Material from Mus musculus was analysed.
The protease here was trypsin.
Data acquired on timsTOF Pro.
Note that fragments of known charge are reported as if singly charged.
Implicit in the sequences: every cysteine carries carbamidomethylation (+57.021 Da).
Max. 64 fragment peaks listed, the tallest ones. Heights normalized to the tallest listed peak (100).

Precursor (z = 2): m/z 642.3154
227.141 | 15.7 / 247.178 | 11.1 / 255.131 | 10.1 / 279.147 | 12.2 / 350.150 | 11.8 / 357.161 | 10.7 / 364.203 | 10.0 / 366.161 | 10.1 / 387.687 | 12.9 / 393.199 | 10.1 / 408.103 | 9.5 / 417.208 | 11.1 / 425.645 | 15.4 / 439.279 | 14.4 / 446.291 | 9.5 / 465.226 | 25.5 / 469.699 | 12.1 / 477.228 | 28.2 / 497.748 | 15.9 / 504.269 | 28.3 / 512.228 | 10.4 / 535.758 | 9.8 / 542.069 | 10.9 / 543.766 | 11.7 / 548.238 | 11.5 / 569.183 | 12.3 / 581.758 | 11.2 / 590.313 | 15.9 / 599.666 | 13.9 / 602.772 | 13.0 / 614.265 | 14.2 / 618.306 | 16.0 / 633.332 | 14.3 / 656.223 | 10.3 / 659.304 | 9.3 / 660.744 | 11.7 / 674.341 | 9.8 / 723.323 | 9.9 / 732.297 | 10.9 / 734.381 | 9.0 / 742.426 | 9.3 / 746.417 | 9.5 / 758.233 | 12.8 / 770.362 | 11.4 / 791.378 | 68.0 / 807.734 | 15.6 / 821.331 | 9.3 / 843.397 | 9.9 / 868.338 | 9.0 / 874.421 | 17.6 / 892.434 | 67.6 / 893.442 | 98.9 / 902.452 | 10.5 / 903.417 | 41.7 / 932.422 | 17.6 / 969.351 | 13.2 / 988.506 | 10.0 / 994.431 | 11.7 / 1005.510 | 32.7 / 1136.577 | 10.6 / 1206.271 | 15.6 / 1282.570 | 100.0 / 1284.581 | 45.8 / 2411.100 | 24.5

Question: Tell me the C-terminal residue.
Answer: K = lysine.

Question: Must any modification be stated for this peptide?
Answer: The answer is no.

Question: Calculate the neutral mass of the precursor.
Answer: Computed: 1282.616 Da. Method: (m/z − 1.00728) × 2.

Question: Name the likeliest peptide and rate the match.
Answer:
- FMITGGSLQDSK, 99%

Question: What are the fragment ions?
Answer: y8 = 791.38, y9 = 892.43, y10 = 1005.51, y4 = 477.23, y9-H2O = 874.42, y5 = 590.31, y8-NH3^2+ = 387.69, y11 = 1136.58, a3 = 364.20, y10-NH3 = 988.51, y7 = 734.38